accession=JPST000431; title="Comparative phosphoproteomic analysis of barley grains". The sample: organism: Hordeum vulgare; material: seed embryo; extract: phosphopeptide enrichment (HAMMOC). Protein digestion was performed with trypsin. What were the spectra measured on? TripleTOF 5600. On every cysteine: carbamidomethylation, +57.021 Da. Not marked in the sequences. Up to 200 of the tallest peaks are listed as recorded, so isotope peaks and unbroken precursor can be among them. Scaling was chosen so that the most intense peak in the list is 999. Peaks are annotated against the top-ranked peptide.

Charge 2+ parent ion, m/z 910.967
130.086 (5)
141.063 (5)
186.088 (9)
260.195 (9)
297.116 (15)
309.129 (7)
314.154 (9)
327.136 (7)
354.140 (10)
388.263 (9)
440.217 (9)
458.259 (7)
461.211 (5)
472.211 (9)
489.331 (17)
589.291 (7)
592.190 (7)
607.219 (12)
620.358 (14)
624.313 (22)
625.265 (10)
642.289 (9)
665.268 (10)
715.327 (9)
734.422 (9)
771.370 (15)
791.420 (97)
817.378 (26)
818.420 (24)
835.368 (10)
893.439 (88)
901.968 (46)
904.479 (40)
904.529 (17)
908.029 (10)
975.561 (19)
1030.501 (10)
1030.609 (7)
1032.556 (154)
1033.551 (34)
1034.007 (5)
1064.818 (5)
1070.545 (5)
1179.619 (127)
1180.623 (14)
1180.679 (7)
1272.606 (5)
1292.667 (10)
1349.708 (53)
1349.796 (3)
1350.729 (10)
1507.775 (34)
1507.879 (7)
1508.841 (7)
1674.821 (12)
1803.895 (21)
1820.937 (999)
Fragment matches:
130.086 → y1-NH3
186.088 → b2
260.195 → y2
297.116 → b3-NH3
354.140 → b4-NH3
472.211 → b5
624.313 → b7-H2O
771.370 → b8-H2O
791.420 → y8
818.420 → y17++
901.968 → precursor-H2O++
904.479 → y9
1032.556 → y11
1033.551 → y11 M+1
1179.619 → y12
1180.623 → y12 M+1
1349.708 → y14
1507.775 → y16
1674.821 → b18
ID: GQQGTGLFGALGNMTGAIK
Estimated confidence: 90%
Close rivals: none
Molecular formula: C78H129N23O25S | Monoisotopic mass: 1819.9251 Da | Matched intensity: 34% | Backbone bonds with an ion: 9 of 18 | Measured neutral mass: 1819.919 Da | Stretches of unproven order: G1-Q2, G4-T5, G6-L7, G9-A10, G12-A17